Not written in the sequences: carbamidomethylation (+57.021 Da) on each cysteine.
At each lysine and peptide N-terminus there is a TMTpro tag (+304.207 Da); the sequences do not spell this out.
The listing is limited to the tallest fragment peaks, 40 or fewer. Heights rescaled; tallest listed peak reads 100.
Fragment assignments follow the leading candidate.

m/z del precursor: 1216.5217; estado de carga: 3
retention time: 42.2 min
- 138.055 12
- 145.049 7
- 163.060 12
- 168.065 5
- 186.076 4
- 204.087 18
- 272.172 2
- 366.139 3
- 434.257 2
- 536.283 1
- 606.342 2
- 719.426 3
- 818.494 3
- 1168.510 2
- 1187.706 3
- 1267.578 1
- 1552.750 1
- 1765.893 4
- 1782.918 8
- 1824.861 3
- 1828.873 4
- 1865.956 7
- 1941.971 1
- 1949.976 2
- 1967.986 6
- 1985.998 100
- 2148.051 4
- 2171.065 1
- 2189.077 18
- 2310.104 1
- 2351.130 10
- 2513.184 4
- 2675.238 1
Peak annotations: Y1+ (1986.00), Y2+ (2189.08), ox HexNAc (204.09), ox HexNAc fragment (138.06), Y3+ (2351.13), Y0+ (1782.92), ox HexNAc-2H2O (168.07), Y4+ (2513.18), ox HexNAc-H2O (186.08), b4+ (719.43), b5+ (818.49), ox HexHexNAc (366.14), y2+ (272.17), b3+ (606.34), b1+ (434.26), Y5+ (2675.24), y4+ (536.28)
Best candidate: EATIVGEN(HexNAc2Hex9)ETYPR
Probability correct: 90%
Molecular formula: C141[13C]7H240N20[15N]2O82 | Monoisotopic mass: 3646.5462 Da | Mass error: -0.8 ppm | Bonds covered: 6 of 12 | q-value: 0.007 | Precursor neutral mass: 3646.543 Da | Order not fixed by the main ion series: A2-T3, G6-E9, T10-Y11, P12-R13

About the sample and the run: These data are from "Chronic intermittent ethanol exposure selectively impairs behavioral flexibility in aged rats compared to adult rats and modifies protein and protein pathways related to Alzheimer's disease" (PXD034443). This one is from Rattus norvegicus. The protein sample was treated with trypsin for digestion. Source instrument: Q Exactive HF.